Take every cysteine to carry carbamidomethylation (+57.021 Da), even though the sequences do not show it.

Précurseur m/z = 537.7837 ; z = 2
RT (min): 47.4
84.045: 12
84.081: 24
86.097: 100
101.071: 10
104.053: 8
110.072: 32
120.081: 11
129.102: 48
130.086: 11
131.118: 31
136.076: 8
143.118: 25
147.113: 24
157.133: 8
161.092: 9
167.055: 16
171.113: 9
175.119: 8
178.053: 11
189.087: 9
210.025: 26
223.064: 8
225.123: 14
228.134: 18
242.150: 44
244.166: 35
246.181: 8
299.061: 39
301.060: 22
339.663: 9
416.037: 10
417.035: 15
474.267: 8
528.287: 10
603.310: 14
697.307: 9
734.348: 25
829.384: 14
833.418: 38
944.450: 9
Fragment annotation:
mz,ion
84.05,E-18 immonium
84.08,K-17 immonium
86.10,L/I immonium
101.07,Q immonium
104.05,M immonium
129.10,y1-18
130.09,y1-17
147.11,y1
225.12,b2-17
242.15,b2
474.27,y4
603.31,y5
734.35,y6
833.42,y7
944.45,y8-17
Suggested sequence: LQVMEQQAK
Reliability: 99%
Theoretical neutral mass: 1073.5539 Da; Precursor error: -1.0 ppm; Bonds covered: 5 of 8; Neutral mass: 1073.553 Da; Order not fixed by the main ion series: L1-Q2, Q6-A8

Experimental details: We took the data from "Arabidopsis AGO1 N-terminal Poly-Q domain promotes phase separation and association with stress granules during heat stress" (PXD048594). Sampled organism(s): Arabidopsis thaliana. Experimental condition: material: seedlings, GFP immunoprecipitate. Digest: trypsin. Source instrument: Q Exactive Plus.